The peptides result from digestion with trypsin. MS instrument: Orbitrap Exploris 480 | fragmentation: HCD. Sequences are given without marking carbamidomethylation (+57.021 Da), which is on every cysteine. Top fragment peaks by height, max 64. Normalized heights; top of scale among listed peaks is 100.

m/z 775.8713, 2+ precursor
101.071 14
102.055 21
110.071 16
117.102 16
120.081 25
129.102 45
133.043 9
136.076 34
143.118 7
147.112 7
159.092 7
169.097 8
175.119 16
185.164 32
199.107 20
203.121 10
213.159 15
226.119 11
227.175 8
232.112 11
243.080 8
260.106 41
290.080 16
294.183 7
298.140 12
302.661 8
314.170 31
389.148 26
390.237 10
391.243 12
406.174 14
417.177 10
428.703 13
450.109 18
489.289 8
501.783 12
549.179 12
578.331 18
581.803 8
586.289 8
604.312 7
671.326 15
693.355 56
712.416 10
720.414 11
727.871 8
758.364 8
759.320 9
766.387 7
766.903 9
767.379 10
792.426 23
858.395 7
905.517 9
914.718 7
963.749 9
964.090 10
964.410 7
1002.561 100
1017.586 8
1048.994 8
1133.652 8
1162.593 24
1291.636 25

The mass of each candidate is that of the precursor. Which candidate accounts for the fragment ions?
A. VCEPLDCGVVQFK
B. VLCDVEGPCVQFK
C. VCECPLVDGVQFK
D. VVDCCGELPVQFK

The peptide is VCECPLVDGVQFK (C).

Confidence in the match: almost certain
Fragment ions: 147.112 y1, 294.183 y2, 578.331 y5, 693.355 y6, 792.426 y7, 905.517 y8, 1002.561 y9, 501.783 y9^2+, 1162.593 y10, 581.803 y10^2+, 1291.636 y11, 260.106 b2, 389.148 b3, 549.179 b4, 759.320 b6, 858.395 b7, 129.102 y1-18, 232.112 a2, 185.164 LV-28 internal, 213.159 LV internal, 290.080 CE internal, 450.109 CEC internal, 101.071 Imm-Q, 102.055 Imm-E, 120.081 Imm-F, 133.043 Imm-C(cam)